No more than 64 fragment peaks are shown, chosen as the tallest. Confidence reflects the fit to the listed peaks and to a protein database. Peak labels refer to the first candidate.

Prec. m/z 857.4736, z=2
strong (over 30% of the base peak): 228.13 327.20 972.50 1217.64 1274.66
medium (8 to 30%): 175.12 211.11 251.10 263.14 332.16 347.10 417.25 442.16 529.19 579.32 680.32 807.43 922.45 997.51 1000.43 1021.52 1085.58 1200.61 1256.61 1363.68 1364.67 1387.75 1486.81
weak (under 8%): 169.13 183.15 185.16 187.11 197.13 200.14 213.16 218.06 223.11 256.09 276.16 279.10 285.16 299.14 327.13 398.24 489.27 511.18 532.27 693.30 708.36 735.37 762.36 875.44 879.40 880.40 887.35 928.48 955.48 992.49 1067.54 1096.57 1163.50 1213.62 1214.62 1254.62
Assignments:
b2: 228.13
b3: 327.20
y12: 1274.66
y11: 1217.64
y13: 1387.75
y11-NH3: 1200.61
y9: 1021.52
y14: 1486.81
b2-NH3: 211.11
y8: 922.45
y7: 807.43
y5: 579.32
internal VI-CO: 185.16
y6: 708.36
a2: 200.14
internal PV: 197.13
internal VI: 213.16
internal QVIG: 398.24
internal PV-CO: 169.13
Candidate peptides: {"VQVIGPVVDVEFEGVK": "confident, 99%"}
Elemental formula: C79H128N18O24
Precursor mass error: -1.3 ppm
Explained intensity: 47%
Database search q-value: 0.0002
Measured neutral mass: 1712.933 Da
Termini: one end was not made by the enzyme
Order taken from the database: V1-Q2, P6-V7, F12-K16

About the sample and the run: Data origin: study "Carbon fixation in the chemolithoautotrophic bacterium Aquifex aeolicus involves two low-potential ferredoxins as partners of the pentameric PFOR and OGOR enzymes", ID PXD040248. Sample source (organism): Aquifex aeolicus. Experimental condition: strain: VF5; material: cells; medium: SME mineral medium with thiosulfate under H2/CO2; time: late exponential phase; extract: total protein extract (5% SDS), S-Trap digestion. Proteins were cut into peptides with trypsin. MS2 spectra: HCD, acquired on Q Exactive.